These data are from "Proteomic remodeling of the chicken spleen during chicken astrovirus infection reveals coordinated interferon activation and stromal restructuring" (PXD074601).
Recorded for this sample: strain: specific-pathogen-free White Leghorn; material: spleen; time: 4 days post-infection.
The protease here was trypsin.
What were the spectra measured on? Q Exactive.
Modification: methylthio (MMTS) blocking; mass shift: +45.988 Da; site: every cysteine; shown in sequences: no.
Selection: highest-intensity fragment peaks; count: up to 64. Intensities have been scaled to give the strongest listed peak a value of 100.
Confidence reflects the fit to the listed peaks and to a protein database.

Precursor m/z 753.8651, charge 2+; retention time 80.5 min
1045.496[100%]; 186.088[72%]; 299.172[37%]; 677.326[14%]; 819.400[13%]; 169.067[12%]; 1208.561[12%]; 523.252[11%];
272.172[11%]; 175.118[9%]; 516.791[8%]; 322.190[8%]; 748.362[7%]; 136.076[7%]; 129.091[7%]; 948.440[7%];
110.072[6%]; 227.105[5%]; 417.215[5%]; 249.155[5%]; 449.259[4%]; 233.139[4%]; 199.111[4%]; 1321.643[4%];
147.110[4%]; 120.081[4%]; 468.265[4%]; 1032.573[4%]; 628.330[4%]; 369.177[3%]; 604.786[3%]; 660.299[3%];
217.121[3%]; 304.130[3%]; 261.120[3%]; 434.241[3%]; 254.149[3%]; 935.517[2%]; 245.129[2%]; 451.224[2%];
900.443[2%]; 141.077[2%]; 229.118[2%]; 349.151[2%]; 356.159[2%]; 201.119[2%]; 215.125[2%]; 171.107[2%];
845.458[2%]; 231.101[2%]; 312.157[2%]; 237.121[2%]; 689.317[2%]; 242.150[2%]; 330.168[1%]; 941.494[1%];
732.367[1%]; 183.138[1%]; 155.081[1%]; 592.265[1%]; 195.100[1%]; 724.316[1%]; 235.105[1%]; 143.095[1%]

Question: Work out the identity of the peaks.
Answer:
mz,ion
175.118,y1
322.190,y2
677.326,y5
748.362,y6
819.400,y7
948.440,y8
1045.496,y9
523.252,y9++
1208.561,y10
604.786,y10++
1321.643,y11
186.088,b2
299.172,b3
660.299,y5-NH3
227.105,internal-PE
242.150,internal-QL
369.177,internal-PEAA
120.081,imm(F)
136.076,imm(Y)

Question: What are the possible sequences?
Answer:
1) GQLYPEAAPEEFR, probability 99%

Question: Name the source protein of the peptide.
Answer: COMM domain-containing protein 1 (COMMD1, A0A8V0YX63), residues 42 to 54.